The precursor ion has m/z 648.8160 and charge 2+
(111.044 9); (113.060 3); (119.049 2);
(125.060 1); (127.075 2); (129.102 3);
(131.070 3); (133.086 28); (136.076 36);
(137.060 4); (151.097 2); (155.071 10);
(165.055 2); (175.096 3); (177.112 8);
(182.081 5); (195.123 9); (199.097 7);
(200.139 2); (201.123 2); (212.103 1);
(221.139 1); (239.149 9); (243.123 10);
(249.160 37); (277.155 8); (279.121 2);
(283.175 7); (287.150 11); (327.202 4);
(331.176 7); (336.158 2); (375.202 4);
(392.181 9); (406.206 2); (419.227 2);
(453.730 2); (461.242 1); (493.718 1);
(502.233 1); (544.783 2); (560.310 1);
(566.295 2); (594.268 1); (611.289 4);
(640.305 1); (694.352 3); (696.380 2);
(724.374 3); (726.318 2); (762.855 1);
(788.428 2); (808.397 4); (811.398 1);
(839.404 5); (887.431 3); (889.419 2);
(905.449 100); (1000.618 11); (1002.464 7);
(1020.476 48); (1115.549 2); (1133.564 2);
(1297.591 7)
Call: YLDPNQRDLY
Match probability: 99%
Modifications: none
Chemical formula: C58H85N15O19
Explained intensity: 58%
Bond coverage: 9 of 9
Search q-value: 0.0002
Protein's organism: Homo sapiens
Observed mass: 1295.617 Da
Order not shown by the fragments: none
Peak labels: imm Y (136.076), y1+ (182.081), internal-PN (212.103), a2+ (249.160), b2+ (277.155), b3+ (392.181), y8-NH3++ (502.233), y4+ (566.295), internal-PNQRD (611.289), parent-NH3++ (640.305), y5+ (694.352), internal-PNQRDL (724.374), y6+ (808.397), b7+ (887.431), y7+ (905.449), b8+ (1002.464), y8+ (1020.476), b9+ (1115.549), y9+ (1133.564)

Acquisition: This sample is of Homo sapiens origin. The sample: material: primary tumor tissue (colon); clinical group: colorectal adenocarcinoma; extract: HLA class I peptides (W6/32 immunoprecipitation). No protease step here; the peptides were measured undigested. The mass spectrometer was Orbitrap Ascend.